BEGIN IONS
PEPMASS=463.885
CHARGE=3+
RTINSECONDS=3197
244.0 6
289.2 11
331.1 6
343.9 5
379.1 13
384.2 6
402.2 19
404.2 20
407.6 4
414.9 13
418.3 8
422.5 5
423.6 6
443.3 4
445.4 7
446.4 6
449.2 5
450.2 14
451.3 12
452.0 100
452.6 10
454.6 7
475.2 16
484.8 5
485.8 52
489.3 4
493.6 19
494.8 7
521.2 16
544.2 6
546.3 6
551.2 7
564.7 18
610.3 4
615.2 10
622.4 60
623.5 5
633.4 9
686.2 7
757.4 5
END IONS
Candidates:
1. GADSAAAAAAGTADGGR [near certain]
Modified residues: none | Calculated mass: 1388.6280 Da | Cleavages seen: 9 of 16 | Species: Trichonephila clavipes
Labelled peaks: 244.0: b3, 289.2: y3, 331.1: b4, 379.1: b10^2+ or y9-18^2+, 384.2: b5-18, 402.2: b5, 404.2: y4, 414.9: y10-18^2+, 423.6: y10^2+, 449.2: b12-18^2+, 475.2: y5, 484.8: b13-18^2+, 485.8: y12-18^2+, 493.6: b13^2+, 544.2: b7, 564.7: y14-18^2+, 615.2: b8, 622.4: y15-18^2+, 633.4: y7, 757.4: b10

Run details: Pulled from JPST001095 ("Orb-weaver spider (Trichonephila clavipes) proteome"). Sample organism: Trichonephila clavipes. The sample: material: dragline silk. Cleavage enzyme: trypsin. Spectra were acquired on LTQ Orbitrap. Expect fragment mass errors of up to 0.5 m/z.